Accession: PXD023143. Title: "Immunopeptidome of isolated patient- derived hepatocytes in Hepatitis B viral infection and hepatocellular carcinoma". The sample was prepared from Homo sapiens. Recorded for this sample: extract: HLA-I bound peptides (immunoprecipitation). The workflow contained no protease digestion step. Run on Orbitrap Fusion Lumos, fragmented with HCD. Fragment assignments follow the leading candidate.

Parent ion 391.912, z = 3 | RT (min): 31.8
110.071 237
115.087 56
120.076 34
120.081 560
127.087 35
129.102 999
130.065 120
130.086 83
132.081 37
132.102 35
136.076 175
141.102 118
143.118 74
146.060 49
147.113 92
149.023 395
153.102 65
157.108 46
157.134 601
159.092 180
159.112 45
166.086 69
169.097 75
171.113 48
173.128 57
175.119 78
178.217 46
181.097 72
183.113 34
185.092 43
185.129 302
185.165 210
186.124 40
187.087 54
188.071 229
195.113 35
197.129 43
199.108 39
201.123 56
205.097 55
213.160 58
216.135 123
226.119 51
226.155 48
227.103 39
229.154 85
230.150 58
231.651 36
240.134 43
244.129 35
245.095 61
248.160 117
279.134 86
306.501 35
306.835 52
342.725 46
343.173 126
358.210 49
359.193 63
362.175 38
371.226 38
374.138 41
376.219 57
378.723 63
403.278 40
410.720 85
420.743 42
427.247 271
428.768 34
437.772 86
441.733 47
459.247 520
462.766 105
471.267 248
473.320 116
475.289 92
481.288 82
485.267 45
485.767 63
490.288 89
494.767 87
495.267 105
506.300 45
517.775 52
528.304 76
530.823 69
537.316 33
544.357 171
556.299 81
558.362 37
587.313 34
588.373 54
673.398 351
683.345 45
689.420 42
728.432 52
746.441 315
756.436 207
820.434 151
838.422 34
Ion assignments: {"y1-H2O": 129.10, "y1-NH3": 130.09, "y1": 147.11, "a2": 185.17, "b2": 213.16, "y2-H2O": 230.15, "y2": 248.16, "y3-H2O": 358.21, "y3-NH3": 359.19, "y3": 376.22, "y8-H2O++": 428.77, "y8++": 437.77, "y4": 475.29, "y9++": 481.29, "y10++": 530.82, "y5": 588.37, "y6": 689.42, "y7-H2O": 728.43, "y7": 746.44}
Assignment: LVSKGTLVQTK, 90%
Calculated monoisotopic mass: 1172.7129 Da | Share of listed intensity explained: 24% | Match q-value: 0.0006 | Measured neutral mass: 1172.714 Da | Residues whose order the peaks leave open: none
Probable second peptide in the scan: ALAPM(ox)EAAKVR (3+), giving y1 175.12, b2 185.13, y4 473.32, y5 544.36, y6 673.40, y7 820.43